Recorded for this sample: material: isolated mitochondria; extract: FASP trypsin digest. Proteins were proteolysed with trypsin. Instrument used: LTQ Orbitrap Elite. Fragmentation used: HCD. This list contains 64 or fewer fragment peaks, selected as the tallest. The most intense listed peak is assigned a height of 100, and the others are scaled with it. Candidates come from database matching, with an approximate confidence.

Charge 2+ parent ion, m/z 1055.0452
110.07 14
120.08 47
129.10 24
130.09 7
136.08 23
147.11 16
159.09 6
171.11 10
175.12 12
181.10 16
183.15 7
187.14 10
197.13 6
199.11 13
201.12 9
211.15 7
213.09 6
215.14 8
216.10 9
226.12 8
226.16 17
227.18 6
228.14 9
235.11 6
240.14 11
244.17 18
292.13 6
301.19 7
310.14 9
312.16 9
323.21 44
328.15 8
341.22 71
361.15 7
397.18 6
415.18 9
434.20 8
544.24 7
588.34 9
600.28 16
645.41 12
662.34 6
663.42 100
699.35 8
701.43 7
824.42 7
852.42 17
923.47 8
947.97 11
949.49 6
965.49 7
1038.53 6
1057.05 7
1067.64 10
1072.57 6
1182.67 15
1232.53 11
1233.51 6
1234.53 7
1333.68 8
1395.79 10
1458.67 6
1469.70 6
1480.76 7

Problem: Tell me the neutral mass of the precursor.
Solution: With 1.00728 as the proton mass, (m/z − 1.00728) × 2 = 2108.076 Da.

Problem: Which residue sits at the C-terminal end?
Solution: It is lysine (K).

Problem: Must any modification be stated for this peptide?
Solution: No modifications to list.

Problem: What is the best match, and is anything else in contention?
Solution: LTPTESFFNFFDPPKPPK
Confidence in the match: 99%
Not ruled out: none in contention

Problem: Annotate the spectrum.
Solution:
  120.08 imm(F)
  129.10 y1-H2O
  130.09 y1-NH3
  147.11 y1
  187.14 a2
  197.13 b2-H2O
  215.14 b2
  226.16 y2-H2O
  244.17 y2
  323.21 y3-H2O
  328.15 internal-PTE
  341.22 y3
  415.18 internal-PTES
  663.42 y6
  923.47 b8
  947.97 y16 2+
  1072.57 y9
  1333.68 y11
  1480.76 y12

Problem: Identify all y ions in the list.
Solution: y1, y2, y3, y6, y9, y11, y12 and y16.

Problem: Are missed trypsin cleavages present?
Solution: None present.

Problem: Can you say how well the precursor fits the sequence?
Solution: The computed m/z is 1055.0382; the error is therefore +6.6 ppm.